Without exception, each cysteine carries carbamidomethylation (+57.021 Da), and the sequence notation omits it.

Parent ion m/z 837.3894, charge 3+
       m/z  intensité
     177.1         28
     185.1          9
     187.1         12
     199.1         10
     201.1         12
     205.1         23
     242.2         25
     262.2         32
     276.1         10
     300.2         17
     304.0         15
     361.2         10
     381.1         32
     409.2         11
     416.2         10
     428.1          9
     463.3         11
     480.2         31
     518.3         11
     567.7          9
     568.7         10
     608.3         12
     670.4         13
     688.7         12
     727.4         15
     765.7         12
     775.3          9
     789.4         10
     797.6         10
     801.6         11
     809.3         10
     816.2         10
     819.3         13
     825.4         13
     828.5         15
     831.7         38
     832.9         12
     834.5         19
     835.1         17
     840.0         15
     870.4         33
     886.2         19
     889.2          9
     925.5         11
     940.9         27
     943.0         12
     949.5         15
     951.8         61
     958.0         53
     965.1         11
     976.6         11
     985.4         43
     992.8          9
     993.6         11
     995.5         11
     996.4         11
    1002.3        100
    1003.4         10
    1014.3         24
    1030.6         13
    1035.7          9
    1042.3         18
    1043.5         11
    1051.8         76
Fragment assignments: 276.1 y2+, 670.4 y5+, 727.4 y6+, 1014.3 y9+, 886.2 y15++, 985.4 y17++, 1042.3 y18++, 187.1 b2+, 300.2 b3+, 428.1 b4+, 831.7 parent-H2O+++
Sequence: DALQLAQTN(deam)DMFFSTVGCHPTR
Certainty: 65%
Other candidates: DALQLAQTNDMFFSTVGCHPTR selected as M+1 - 15%; other - 20%
The extra dalton could be deamidation or an isotope peak.
Source protein: Deoxyribonuclease TATDN1 (Tatdn1, Q6P8M1)
Taxon: Mus musculus
Observed mass: 2509.146 Da

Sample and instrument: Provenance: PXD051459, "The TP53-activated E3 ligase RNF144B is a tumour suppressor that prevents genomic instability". Sample organism: Mus musculus. Proteolytic enzyme: trypsin. Precursors were fragmented using HCD; instrument: Orbitrap Eclipse. Expect fragment mass errors of up to 0.5 m/z.